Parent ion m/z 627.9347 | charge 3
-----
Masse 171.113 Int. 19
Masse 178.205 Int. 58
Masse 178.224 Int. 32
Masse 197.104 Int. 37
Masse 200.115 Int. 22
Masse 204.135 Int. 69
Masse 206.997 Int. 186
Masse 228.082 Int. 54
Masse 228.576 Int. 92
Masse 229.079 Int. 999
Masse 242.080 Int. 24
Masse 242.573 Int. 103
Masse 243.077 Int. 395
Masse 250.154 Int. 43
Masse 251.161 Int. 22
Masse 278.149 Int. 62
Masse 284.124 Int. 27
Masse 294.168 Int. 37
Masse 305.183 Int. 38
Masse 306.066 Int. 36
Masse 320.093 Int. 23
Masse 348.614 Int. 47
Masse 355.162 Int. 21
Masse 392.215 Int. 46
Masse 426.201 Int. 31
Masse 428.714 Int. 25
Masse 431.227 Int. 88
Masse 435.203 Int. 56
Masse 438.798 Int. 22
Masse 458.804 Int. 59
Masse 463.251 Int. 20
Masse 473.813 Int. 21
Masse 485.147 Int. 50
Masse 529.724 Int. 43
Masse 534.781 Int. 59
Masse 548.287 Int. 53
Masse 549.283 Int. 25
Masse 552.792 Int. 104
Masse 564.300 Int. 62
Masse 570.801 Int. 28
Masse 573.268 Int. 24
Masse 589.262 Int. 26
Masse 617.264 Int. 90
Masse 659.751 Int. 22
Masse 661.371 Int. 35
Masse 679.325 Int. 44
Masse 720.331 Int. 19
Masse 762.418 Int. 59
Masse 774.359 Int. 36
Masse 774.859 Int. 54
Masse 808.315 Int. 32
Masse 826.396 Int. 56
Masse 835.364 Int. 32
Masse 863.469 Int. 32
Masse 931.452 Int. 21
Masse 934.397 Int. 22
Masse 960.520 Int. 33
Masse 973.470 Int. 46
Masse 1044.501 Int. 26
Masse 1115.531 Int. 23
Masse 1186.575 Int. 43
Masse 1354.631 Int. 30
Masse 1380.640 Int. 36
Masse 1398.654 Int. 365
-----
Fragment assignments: y2 = 204.135 | y3 = 305.183 | y4 = 392.215 | y5 = 463.251 | y6 = 564.300 | y7 = 679.325 | y8 = 826.396 | y9 = 973.470 | y10 = 1044.501 | y11 = 1115.531 | y12 = 1186.575 | b2 = 294.168 | b3 = 431.227 | b5 2+ = 348.614 | b11 2+ = 659.751
Ranking:
#1 HRHPDAAAFFDTASTGK, carrying an iron(III) ion in place of three protons (+52.911 Da) at an undetermined site (40%)

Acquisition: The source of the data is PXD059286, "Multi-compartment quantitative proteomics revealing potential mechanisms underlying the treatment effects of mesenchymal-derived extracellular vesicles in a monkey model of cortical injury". The origin of the sample is Macaca mulatta. Aged female rhesus monkeys received a cortical injury to the hand area of primary motor cortex and were given intravenous vehicle (PBS) or mesenchymal stromal cell-derived extracellular vesicles; brain tissue, CSF and plasma proteomes were profiled over time. These runs are depleted plasma collected 14 days after injury, before the second infusion, from six monkeys. Recorded for this sample: material: depleted plasma; health: cortical injury of primary motor cortex; time: 14 days after injury (before second infusion). Peptides were produced with trypsin as the protease. Peptides were fragmented with HCD and the spectra were recorded on Orbitrap Fusion Lumos.